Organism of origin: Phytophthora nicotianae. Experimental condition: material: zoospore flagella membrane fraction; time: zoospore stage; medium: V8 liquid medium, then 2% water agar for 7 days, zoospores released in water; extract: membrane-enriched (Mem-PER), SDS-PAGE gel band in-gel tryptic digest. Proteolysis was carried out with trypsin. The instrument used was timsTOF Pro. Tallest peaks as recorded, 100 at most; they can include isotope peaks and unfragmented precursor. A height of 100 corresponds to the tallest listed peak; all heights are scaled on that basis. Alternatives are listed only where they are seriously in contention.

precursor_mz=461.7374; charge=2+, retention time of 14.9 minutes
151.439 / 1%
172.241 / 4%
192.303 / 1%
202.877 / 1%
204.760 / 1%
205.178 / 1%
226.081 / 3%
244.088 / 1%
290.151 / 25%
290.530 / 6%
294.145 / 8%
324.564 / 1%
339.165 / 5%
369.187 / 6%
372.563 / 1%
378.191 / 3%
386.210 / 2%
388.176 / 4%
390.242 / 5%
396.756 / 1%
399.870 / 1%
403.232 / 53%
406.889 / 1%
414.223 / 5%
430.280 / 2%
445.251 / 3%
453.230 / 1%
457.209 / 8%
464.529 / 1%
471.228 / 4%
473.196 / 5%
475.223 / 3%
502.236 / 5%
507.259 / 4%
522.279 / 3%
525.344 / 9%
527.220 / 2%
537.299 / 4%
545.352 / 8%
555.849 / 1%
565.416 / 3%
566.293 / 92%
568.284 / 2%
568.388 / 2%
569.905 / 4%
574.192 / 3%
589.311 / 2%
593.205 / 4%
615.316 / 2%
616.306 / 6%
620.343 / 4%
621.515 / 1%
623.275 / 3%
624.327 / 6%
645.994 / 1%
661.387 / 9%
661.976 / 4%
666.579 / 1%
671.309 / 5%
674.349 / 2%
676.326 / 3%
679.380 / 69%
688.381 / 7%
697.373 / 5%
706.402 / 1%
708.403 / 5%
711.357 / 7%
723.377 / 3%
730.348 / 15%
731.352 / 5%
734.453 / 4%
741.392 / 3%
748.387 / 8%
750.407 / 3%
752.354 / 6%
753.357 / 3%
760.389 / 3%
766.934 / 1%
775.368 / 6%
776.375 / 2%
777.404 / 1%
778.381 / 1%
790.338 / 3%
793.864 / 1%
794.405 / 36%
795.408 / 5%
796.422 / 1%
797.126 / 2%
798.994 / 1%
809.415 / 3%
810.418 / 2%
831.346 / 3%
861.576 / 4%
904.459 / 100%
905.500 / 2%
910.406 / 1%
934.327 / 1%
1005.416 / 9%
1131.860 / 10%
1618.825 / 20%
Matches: {"QDLYIDR": "very high, 99%"}
Modifications: none
Precursor error: +5.0 ppm
Share of listed intensity explained: 47%
Bonds covered: 5 of 6
Precursor neutral mass: 921.460 Da
Peak identities: b2-H2O (226.08), b2 (244.09), y2 (290.15), b3-H2O (339.17), y3-NH3 (386.21), int(LYI) (390.24), y3 (403.23), precursor-NH3++ (453.23), b4-H2O (502.24), y4 (566.29), b5-H2O (615.32), b5-NH3 (616.31), y5 (679.38), b6-H2O (730.35), b6-H2O iso1 (731.35), y6 (794.41), y6 iso1 (795.41)